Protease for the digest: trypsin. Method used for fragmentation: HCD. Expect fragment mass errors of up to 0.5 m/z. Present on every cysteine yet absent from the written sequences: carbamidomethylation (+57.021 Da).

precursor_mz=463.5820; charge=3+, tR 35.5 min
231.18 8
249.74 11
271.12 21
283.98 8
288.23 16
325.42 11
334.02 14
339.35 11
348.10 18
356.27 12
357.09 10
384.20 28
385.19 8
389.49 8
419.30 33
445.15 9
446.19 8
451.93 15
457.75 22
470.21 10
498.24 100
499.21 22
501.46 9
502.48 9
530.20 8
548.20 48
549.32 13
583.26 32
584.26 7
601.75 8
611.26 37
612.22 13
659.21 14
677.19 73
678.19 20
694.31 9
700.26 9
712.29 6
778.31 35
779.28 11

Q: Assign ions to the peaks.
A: 498.24 (b4) | 677.19 (y5) | 548.20 (y4) | 611.26 (b5) | 778.31 (y6) | 419.30 (y3) | 384.20 (b3) | 457.75 (precursor-H2O³⁺) | 499.21 (b4 M+1) | 271.12 (b2) | 678.19 (y5 M+1) | 288.23 (y2) | 549.32 (y4 M+1) | 612.22 (b5 M+1) | 356.27 (a3) | 779.28 (y6 M+1) | 249.74 (b4²⁺) | 339.35 (y5²⁺) | 470.21 (a4) | 385.19 (b3 M+1) | 530.20 (y4-H2O) | 389.49 (y6²⁺) | 712.29 (b6)

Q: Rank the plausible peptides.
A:
- RNINLTEEMLR: 0.99

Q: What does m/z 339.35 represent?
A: At m/z 339.35: y5²⁺, corresponding to the last 5 residues (EEMLR), charge 2+.

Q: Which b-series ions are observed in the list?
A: b2, b3, b4, b5 and b6.

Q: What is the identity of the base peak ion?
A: Identity of m/z 498.24: b4 - the first 4 residues (RNIN), charge 1+.